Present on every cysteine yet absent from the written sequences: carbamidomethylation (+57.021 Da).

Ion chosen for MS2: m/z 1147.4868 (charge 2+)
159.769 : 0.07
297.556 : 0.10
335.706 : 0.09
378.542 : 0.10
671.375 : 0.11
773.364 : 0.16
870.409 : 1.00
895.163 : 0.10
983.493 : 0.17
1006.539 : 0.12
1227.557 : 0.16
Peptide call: YAGLDDTDSEDELPPGWEER
Conf.: 60%
Measured neutral mass: 2292.959 Da
Peaks accounted for:
y7+: 870.409
y8+: 983.493
y6+: 773.364
y10+: 1227.557

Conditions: Organism(s): Homo sapiens. Sample conditions: material: retinal pigment epithelium, organelle-enriched fraction; clinical group: early AMD (Minnesota Grading System stage 2). Proteins were proteolysed with trypsin. Analysis was carried out on Orbitrap Fusion Lumos.